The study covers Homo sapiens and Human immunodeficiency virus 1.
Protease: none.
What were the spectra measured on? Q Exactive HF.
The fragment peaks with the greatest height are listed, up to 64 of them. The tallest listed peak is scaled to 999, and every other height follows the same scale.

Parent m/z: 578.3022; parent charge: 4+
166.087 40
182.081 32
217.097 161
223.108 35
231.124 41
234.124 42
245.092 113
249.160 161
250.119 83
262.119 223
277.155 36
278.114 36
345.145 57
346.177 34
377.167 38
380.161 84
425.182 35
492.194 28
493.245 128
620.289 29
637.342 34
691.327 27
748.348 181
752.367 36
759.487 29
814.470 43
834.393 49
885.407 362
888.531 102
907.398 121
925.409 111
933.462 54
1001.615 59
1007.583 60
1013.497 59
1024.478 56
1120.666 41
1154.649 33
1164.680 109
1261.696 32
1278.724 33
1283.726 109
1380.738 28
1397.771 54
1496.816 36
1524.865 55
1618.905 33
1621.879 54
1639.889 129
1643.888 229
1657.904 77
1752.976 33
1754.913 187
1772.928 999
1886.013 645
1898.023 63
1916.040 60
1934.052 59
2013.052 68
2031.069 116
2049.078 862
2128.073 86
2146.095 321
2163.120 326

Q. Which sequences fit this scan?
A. FNYIEFTRILKHGAKDKDD, firm, 99%

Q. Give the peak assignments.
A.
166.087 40 n/a
182.081 32 n/a
217.097 161 n/a
223.108 35 n/a
231.124 41 n/a
234.124 42 a2
245.092 113 b2-NH3
249.160 161 int(YI-CO)
250.119 83 y7+++
262.119 223 b2
277.155 36 int(YI)
278.114 36 int(NY)
345.145 57 n/a
346.177 34 n/a
377.167 38 y3
380.161 84 n/a
425.182 35 b3
492.194 28 y4
493.245 128 n/a
620.289 29 y5
637.342 34 n/a
691.327 27 y6
748.348 181 y7
752.367 36 n/a
759.487 29 n/a
814.470 43 n/a
834.393 49 n/a
885.407 362 y8
888.531 102 n/a
907.398 121 n/a
925.409 111 n/a
933.462 54 n/a
1001.615 59 n/a
1007.583 60 n/a
1013.497 59 y9
1024.478 56 n/a
1120.666 41 n/a
1154.649 33 n/a
1164.680 109 n/a
1261.696 32 n/a
1278.724 33 n/a
1283.726 109 n/a
1380.738 28 n/a
1397.771 54 n/a
1496.816 36 y13
1524.865 55 n/a
1618.905 33 n/a
1621.879 54 n/a
1639.889 129 n/a
1643.888 229 y14
1657.904 77 n/a
1752.976 33 n/a
1754.913 187 y15-H2O
1772.928 999 y15
1886.013 645 y16
1898.023 63 n/a
1916.040 60 n/a
1934.052 59 n/a
2013.052 68 n/a
2031.069 116 y17-H2O
2049.078 862 y17
2128.073 86 n/a
2146.095 321 y18-NH3
2163.120 326 y18